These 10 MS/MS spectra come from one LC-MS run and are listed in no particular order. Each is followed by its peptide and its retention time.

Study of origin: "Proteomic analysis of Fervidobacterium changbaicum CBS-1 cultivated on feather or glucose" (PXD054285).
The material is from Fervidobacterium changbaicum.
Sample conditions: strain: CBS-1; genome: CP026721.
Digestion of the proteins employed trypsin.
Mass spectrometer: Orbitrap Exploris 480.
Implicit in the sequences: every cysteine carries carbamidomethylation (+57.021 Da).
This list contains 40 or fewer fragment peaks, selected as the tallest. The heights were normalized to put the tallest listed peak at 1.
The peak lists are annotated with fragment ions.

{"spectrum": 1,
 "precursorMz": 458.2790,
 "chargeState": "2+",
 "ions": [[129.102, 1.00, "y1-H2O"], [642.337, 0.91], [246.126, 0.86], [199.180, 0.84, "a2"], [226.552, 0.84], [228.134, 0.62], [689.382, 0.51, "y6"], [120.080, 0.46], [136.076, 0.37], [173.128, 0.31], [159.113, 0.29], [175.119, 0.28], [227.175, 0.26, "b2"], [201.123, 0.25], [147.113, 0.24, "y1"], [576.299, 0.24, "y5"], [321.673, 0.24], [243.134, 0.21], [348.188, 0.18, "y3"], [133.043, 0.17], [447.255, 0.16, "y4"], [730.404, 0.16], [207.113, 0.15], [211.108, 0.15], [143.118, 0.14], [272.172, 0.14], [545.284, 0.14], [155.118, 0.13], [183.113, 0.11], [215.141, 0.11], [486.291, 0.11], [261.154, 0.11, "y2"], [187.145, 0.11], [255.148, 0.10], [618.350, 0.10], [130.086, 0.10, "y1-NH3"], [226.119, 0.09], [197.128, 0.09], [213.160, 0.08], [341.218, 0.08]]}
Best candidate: LLIEVSNK [99%]
Recorded at 47.4 min

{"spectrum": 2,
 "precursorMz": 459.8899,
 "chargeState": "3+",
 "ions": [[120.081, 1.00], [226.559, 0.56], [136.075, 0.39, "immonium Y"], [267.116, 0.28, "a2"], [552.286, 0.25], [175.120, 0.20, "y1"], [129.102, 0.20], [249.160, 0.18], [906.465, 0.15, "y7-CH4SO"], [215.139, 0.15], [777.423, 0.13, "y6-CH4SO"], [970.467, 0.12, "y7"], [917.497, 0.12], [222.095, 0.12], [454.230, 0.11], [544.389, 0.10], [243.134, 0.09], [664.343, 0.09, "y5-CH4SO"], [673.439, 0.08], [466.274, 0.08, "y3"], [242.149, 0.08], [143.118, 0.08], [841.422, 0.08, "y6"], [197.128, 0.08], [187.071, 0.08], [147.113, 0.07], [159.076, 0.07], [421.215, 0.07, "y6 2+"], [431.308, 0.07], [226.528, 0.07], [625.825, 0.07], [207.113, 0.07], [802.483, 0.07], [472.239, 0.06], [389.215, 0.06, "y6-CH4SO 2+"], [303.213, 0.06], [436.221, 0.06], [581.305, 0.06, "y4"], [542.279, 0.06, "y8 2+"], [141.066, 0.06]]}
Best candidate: MYIELM(ox)DKYR [99%]
Recorded at 49.7 min

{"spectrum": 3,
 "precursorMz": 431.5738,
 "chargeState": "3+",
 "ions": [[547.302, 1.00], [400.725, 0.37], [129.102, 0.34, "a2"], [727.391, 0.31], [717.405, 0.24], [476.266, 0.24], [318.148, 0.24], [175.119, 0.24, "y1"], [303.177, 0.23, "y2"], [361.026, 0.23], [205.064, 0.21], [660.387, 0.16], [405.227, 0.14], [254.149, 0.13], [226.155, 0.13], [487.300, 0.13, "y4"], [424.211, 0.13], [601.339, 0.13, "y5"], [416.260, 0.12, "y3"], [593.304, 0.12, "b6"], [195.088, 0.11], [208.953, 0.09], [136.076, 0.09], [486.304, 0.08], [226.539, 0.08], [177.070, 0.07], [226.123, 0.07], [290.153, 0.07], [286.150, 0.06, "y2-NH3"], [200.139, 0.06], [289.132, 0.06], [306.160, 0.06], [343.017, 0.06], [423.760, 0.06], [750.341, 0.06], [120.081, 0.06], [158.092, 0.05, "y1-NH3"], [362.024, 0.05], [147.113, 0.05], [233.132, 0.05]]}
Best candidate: GVGHLEVNAIQR [99%]
Recorded at 35.9 min

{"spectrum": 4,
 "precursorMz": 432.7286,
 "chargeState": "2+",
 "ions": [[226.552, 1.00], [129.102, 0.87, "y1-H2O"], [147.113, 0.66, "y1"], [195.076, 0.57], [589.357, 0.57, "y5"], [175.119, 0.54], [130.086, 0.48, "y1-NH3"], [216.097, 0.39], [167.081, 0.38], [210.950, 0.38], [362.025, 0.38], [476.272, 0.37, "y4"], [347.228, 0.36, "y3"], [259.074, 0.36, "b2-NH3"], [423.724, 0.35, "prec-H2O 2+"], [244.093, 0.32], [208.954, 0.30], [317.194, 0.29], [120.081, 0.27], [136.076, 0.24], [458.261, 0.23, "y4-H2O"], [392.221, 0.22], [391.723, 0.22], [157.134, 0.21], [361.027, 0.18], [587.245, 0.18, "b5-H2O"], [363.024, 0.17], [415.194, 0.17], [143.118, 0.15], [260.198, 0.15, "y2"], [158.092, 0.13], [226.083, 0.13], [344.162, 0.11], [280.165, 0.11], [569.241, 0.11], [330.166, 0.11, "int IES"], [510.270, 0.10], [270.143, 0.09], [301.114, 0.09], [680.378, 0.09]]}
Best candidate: QM(ox)IESLK [99%]
Recorded at 22.0 min

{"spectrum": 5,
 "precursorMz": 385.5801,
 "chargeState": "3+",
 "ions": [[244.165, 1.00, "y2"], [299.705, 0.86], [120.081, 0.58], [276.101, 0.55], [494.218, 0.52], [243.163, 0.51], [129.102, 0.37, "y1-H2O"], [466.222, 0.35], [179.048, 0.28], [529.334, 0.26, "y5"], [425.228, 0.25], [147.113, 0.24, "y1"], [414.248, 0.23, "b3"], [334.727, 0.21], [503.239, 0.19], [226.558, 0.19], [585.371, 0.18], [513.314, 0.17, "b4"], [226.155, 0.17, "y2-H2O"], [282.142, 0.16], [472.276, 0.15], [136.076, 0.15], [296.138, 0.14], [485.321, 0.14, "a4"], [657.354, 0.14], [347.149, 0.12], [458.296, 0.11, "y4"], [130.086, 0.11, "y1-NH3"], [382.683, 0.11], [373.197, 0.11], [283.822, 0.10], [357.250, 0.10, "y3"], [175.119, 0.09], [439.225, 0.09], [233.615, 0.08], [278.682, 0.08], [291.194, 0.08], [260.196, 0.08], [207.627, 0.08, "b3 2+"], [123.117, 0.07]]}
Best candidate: RKEVLATLPK [99%]
Recorded at 22.1 min

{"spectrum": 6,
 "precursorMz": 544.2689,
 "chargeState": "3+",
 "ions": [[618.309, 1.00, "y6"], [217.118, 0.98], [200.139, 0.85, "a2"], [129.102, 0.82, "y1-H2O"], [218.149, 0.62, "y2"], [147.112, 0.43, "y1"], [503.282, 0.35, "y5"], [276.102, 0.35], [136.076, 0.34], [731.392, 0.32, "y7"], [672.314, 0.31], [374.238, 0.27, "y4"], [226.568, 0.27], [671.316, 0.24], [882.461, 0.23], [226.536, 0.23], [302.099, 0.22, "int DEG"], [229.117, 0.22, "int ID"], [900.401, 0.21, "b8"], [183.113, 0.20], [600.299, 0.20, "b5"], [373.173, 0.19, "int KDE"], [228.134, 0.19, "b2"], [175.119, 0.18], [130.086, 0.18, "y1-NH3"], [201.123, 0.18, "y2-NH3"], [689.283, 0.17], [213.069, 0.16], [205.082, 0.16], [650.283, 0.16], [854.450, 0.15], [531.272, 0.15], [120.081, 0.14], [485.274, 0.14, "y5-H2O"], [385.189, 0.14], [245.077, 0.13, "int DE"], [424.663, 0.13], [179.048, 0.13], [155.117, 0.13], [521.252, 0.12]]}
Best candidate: NIKDEEGNIDEGVAK [99%]
Recorded at 29.1 min

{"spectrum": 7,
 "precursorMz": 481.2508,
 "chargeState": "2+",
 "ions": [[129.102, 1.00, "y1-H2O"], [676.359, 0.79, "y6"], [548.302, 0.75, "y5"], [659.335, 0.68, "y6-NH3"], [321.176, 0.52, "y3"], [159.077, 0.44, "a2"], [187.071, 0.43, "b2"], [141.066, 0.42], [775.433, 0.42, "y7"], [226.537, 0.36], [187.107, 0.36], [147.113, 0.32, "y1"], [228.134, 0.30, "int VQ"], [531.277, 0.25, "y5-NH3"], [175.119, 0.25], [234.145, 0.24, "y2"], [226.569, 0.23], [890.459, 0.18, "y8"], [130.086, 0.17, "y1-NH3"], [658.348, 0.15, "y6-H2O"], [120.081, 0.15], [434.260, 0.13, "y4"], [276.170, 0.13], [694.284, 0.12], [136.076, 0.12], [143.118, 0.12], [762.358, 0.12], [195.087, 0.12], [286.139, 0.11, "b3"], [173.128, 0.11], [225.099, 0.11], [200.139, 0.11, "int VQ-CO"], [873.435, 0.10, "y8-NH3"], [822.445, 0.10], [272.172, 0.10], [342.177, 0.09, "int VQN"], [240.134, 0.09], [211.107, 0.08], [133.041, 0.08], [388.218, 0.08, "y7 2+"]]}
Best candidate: ADVQNLSSK [99%]
Recorded at 17.6 min

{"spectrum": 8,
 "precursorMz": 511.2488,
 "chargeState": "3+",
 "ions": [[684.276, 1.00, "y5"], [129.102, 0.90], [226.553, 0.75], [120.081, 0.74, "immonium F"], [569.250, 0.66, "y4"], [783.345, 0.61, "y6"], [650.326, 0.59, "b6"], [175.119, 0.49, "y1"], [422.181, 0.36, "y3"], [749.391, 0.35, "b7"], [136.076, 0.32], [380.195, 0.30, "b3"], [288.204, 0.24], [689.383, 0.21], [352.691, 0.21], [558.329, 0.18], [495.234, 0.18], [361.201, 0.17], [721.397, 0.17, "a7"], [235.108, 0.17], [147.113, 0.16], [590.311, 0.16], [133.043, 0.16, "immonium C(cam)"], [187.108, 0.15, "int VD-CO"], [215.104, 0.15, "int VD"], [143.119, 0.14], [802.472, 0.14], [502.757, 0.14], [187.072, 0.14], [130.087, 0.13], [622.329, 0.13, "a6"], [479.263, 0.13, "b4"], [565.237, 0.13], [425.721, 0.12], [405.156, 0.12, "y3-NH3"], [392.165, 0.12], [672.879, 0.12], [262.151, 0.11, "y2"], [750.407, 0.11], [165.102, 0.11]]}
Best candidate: IEHVNGVVDFCSR [99%]
Recorded at 46.1 min

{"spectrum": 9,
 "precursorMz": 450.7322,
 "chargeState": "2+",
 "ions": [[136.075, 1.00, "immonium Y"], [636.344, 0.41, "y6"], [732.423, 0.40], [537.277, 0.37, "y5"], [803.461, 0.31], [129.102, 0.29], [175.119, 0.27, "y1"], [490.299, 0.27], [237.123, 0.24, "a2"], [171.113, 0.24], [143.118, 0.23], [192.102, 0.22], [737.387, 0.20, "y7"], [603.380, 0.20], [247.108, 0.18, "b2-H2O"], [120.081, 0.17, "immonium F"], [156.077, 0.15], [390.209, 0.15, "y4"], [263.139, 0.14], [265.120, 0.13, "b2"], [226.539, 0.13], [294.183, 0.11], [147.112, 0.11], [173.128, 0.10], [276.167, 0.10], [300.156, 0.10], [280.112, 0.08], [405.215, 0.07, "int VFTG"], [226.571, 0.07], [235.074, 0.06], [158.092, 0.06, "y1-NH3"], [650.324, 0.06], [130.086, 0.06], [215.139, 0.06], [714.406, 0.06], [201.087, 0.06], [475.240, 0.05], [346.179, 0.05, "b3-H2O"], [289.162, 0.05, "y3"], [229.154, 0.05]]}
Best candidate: YTVFTGGR [99%]
Recorded at 38.1 min

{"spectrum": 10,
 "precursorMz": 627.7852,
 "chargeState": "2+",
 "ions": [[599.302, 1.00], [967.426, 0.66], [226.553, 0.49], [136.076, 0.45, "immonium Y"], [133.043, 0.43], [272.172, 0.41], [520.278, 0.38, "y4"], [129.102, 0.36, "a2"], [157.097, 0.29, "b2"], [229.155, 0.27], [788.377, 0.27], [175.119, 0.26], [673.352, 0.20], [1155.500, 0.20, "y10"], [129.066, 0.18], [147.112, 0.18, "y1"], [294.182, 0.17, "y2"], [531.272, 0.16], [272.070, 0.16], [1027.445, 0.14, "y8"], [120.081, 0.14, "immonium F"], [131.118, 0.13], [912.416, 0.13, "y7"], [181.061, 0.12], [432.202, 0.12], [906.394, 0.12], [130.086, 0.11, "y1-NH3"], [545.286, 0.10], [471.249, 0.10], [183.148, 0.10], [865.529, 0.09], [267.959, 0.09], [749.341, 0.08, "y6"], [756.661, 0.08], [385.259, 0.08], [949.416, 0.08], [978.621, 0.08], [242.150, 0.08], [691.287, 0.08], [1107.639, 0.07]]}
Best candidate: VGADYNDPEFK [99%]
Recorded at 39.9 min